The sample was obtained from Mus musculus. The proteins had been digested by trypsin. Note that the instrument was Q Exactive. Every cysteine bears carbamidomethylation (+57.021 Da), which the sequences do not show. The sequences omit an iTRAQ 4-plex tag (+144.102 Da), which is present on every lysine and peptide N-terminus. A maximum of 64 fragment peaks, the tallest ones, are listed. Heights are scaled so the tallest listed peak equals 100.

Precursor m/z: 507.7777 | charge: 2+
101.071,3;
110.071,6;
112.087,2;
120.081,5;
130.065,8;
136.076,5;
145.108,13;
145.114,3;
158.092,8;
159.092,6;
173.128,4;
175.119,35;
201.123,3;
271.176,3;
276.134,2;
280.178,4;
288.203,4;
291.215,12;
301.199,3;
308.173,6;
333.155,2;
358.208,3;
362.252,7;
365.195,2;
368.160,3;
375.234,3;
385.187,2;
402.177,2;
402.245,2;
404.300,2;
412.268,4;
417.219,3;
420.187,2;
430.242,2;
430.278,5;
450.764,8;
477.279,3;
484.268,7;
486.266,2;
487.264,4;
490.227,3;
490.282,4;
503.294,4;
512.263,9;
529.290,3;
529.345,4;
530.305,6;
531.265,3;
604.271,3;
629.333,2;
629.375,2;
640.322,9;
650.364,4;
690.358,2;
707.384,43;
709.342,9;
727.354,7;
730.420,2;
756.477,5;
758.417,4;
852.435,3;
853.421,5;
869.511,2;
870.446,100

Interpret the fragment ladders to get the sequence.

The precursor m/z of 507.7777 at charge 2+ translates to a neutral mass of 1013.541 Da.

The y ladder begins at 19.018 (water plus a proton) and is read from the C-terminus:
y1 175.119: +156.101 = R
y2 288.203: +113.084 = L/I
y3 375.234: +87.031 = S
y4 503.294: +128.060 = Q
y5 650.364: +147.070 = F
y6 707.384: +57.020 = G
MH+ exceeds the last y ion by 307.16, corresponding to Y with the terminal +144.10

Series: b; read from: N-terminus; start: a proton (1.007):
b1 308.173: +307.166 = Y with the terminal +144.10
b2 365.195: +57.022 = G
b3 512.263: +147.068 = F
b4 640.322: +128.059 = Q
b5 727.354: +87.032 = S
Whole peptide (MH+, less water) minus the last b ion: 269.18 = possibly L/I + R (order not shown)

The sequence assigned to this spectrum is YGFQSLR, and its computed mass is 1013.542 Da. The steps do not tell L from I, so the letters chosen there are not shown by the ladders.

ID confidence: 0.99
Annotation: 101.071 = immonium Q | 112.087 = immonium R-NH3 | 120.081 = immonium F | 136.076 = immonium Y | 145.108 = tag ion | 158.092 = y1-NH3 | 175.119 = y1 | 271.176 = y2-NH3 | 280.178 = a1 | 288.203 = y2 | 308.173 = b1 | 333.155 = int GFQ | 358.208 = y3-NH3 | 365.195 = b2 | 375.234 = y3 | 420.187 = int GFQS | 484.268 = a3 | 486.266 = y4-NH3 | 503.294 = y4 | 512.263 = b3 | 640.322 = b4 | 650.364 = y5 | 690.358 = y6-NH3 | 707.384 = y6 | 709.342 = b5-H2O | 727.354 = b5